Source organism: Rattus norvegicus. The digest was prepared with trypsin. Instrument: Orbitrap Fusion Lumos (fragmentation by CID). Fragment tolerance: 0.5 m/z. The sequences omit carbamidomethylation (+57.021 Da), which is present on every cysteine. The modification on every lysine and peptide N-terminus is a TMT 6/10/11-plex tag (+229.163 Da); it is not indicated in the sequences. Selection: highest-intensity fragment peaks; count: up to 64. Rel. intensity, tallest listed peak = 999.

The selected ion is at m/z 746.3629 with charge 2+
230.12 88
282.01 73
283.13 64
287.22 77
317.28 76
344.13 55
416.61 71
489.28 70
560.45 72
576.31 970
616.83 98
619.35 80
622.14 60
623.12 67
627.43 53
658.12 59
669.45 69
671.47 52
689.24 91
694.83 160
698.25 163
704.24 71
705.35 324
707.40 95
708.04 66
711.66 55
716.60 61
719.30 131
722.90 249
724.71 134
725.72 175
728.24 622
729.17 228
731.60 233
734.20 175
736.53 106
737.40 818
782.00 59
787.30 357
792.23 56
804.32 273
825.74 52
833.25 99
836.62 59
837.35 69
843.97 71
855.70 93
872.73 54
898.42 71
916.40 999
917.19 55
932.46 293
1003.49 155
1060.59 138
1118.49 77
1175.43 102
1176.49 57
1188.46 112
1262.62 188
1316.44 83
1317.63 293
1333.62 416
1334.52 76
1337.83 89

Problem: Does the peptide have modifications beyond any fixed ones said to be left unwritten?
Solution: No, there is none to report.

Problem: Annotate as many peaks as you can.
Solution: 287.22 is y2-NH3, 317.28 is b1, 489.28 is y4, 576.31 is b4, 705.35 is b5, 737.40 is precursor-H2O²⁺, 787.30 is y7, 804.32 is b6, 898.42 is y8-H2O, 916.40 is y8, 932.46 is b7, 1003.49 is b8, 1060.59 is b9, 1118.49 is y10, 1175.43 is y11, 1176.49 is y11 iso1, 1188.46 is b10, 1317.63 is b11

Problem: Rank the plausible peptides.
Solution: SGSDEVQAGQER 99%

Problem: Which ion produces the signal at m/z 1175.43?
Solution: Peak m/z 1175.43 -> y11: the last 11 residues (GSDEVQAGQER), charge 1+.

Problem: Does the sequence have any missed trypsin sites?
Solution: No, none.